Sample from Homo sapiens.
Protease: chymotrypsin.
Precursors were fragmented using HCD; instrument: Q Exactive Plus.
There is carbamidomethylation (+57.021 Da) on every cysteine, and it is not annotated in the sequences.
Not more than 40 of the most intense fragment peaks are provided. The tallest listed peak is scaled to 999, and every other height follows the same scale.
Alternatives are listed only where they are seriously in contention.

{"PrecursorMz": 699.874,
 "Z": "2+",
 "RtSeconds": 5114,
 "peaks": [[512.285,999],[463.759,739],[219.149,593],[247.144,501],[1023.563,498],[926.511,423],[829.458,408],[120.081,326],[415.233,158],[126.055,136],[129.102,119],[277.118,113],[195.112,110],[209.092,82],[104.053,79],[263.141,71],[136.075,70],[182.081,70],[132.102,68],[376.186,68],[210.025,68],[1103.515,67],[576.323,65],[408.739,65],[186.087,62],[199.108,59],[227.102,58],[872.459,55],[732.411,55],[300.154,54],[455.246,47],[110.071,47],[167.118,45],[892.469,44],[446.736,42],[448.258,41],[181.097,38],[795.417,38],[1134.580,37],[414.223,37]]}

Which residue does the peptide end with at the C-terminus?
Residue: leucine or isoleucine (L/I).

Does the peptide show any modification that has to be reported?
Nope.

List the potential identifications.
VFEPPPGVKANML [confident]

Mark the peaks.
132.102 y1+; 263.141 y2+; 732.411 y7+; 829.458 y8+; 415.233 y8++; 926.511 y9+; 463.759 y9++; 1023.563 y10+; 512.285 y10++; 247.144 b2+; 376.186 b3+; 455.246 y9-NH3++; 219.149 a2+; 167.118 PP-CO internal; 186.087 AN internal; 195.112 PP internal; 199.108 EP-CO internal; 209.092 EP-H2O internal; 227.102 EP internal; 277.118 FE internal; 448.258 PPPGV internal; 104.053 imm. M; 120.081 imm. F

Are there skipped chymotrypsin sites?
Cleavage did not occur after F2; the total is 1.

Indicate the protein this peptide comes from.
Cytoplasmic dynein 1 heavy chain 1 (DYNC1H1, Q14204), residues 4146 to 4158.